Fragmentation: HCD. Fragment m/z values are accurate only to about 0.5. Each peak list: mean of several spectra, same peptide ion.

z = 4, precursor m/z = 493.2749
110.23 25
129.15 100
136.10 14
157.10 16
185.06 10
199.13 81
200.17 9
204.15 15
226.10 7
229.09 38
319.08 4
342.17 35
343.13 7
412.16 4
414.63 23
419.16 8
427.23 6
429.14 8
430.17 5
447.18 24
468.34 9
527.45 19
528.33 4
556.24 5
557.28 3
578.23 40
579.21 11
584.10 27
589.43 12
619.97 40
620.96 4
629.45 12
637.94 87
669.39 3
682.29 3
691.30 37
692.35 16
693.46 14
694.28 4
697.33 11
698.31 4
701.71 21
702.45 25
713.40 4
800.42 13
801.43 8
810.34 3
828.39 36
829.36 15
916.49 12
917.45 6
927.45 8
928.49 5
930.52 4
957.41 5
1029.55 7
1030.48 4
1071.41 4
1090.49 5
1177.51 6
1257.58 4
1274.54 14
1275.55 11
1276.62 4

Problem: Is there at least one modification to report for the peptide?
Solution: No reportable modification.

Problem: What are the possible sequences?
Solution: LLDLIKPSYVHIMENGK
How sure: secure, 98%

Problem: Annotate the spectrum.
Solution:
m/z 204.15: y2
m/z 447.18: y4
m/z 578.23: y5
m/z 691.30: y6
m/z 828.39: y7
m/z 414.63: y7++
m/z 927.45: y8
m/z 1090.49: y9
m/z 1177.51: y10
m/z 589.43: y10++
m/z 1274.54: y11
m/z 637.94: y11++
m/z 701.71: y12++
m/z 468.34: y12+++
m/z 619.97: y16+++
m/z 342.17: b3
m/z 697.33: b12++
m/z 129.15: y1-H2O
m/z 429.14: y4-H2O
m/z 810.34: y7-H2O
m/z 1257.58: y11-NH3
m/z 199.13: a2
m/z 110.23: imm. H
m/z 136.10: imm. Y
m/z 579.21: y5 M+1
m/z 692.35: y6 M+1
m/z 829.36: y7 M+1
m/z 928.49: y8 M+1
m/z 1275.55: y11 M+1

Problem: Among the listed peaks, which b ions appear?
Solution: b3 and b12.

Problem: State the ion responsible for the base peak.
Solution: The peak at m/z 129.15 comes from y1-H2O, that is, the last residue (K), charge 1+ after loss of water.

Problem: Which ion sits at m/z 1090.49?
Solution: The peak at m/z 1090.49 comes from y9, that is, the last 9 residues (YVHIMENGK), charge 1+.

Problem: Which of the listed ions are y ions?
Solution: y2, y4, y5, y6, y7, y8, y9, y10, y11, y12 and y16.